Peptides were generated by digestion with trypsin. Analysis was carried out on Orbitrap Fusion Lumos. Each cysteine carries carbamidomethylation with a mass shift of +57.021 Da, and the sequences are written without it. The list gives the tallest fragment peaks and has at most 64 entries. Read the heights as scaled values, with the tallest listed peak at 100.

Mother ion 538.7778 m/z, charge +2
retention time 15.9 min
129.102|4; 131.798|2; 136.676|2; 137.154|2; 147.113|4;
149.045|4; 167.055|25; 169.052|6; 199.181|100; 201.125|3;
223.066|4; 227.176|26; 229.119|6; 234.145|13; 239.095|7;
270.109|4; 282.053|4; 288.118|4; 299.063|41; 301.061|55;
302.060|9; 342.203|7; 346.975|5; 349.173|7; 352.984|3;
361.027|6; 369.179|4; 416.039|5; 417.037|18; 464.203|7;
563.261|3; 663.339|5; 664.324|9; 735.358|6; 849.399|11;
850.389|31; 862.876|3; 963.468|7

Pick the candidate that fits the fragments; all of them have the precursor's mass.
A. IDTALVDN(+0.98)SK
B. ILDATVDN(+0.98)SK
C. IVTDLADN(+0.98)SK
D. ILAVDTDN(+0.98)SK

Answer: B
Matched b and y ions stand at 7 for A, 11 for B, 5 for C and 7 for D.

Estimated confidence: very high
Interpreted peaks: y1-H2O 129.102, y1 147.113, a2 199.181, int. TV 201.125, b2 227.176, int. LD 229.119, y2 234.145, int. DAT-H2O 270.109, int. DAT 288.118, b3 342.203, y3 349.173, y4 464.203, y5 563.261, y6 664.324, y7 735.358, y8 850.389, y9 963.468